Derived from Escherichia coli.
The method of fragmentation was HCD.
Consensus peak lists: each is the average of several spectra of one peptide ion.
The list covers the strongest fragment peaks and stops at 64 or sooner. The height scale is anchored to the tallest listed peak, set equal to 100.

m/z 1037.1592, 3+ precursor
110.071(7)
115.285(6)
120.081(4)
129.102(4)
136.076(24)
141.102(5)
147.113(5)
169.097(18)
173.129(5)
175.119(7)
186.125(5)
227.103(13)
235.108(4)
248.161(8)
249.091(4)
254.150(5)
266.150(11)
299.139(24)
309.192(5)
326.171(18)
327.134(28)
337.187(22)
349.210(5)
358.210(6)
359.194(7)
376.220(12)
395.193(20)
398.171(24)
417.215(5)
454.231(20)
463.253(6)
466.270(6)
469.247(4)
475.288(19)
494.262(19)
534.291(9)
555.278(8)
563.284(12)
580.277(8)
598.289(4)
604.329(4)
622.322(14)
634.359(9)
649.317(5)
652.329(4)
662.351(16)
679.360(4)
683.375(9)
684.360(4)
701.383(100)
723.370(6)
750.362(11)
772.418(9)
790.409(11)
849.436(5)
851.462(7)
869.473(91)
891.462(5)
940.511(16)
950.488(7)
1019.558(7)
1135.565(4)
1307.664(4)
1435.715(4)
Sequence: YYAVTVANDGTVTM(+15.99)ATGATANATVTDANTTK (0.99)
Chemical formula: C130H209N35O51S | Calculated mass: 3108.4557 Da | Bond coverage: 15 of 30 | Species: Escherichia coli | Order taken from the database: V4-T5, V6-T16, G17-A18, T19-A20, N21-A22
Assignments:
110.071(7) <unknown>
115.285(6) <unknown>
120.081(4) <unknown>
129.102(4) <y1-H2O>
136.076(24) <immonium Y>
141.102(5) <unknown>
147.113(5) <y1>
169.097(18) <unknown>
173.129(5) <unknown>
175.119(7) <unknown>
186.125(5) <unknown>
227.103(13) <unknown>
235.108(4) <unknown>
248.161(8) <y2>
249.091(4) <unknown>
254.150(5) <unknown>
266.150(11) <unknown>
299.139(24) <a2>
309.192(5) <unknown>
326.171(18) <unknown>
327.134(28) <b2>
337.187(22) <unknown>
349.210(5) <y3>
358.210(6) <unknown>
359.194(7) <internal GTVT>
376.220(12) <unknown>
395.193(20) <unknown>
398.171(24) <b3>
417.215(5) <unknown>
454.231(20) <unknown>
463.253(6) <y4>
466.270(6) <unknown>
469.247(4) <unknown>
475.288(19) <unknown>
494.262(19) <unknown>
534.291(9) <y5>
555.278(8) <unknown>
563.284(12) <unknown>
580.277(8) <b5-H2O>
598.289(4) <b5>
604.329(4) <unknown>
622.322(14) <unknown>
634.359(9) <unknown>
649.317(5) <y6>
652.329(4) <unknown>
662.351(16) <unknown>
679.360(4) <unknown>
683.375(9) <unknown>
684.360(4) <unknown>
701.383(100) <unknown>
723.370(6) <unknown>
750.362(11) <y7>
772.418(9) <unknown>
790.409(11) <unknown>
849.436(5) <y8>
851.462(7) <unknown>
869.473(91) <unknown>
891.462(5) <unknown>
940.511(16) <unknown>
950.488(7) <y9>
1019.558(7) <unknown>
1135.565(4) <y11>
1307.664(4) <y13>
1435.715(4) <y15>